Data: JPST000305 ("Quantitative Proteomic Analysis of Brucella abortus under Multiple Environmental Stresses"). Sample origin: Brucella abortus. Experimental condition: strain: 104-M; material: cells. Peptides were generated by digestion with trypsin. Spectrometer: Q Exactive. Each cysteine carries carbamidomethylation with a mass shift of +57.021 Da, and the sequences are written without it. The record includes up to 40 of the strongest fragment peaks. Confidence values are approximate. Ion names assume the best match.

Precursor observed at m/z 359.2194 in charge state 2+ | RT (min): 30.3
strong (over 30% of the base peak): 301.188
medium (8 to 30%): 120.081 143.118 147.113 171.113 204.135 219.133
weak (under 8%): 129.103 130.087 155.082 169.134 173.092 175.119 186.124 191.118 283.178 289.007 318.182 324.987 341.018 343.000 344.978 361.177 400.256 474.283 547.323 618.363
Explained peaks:
mz,ion
120.081,immonium F
129.103,y1-H2O
130.087,y1-NH3
143.118,a2
147.113,y1
155.082,internal PG
171.113,b2
186.124,y2-H2O
204.135,y2
283.178,y3-H2O
301.188,y3
318.182,b3
400.256,y4
547.323,y5
618.363,y6
Matches:
  VAFVPGK [confident, 99%]
Molecular formula: C35H56N8O8
Explained intensity: 82%
Backbone bonds with an ion: 6 of 6
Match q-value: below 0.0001
From protein: Aminotransferase, class I (BruAb1_1374, Q57CC9)
Residues: 360-366
Protein's organism: Brucella abortus
Neutral mass: 716.424 Da
Residues the ladder does not order: none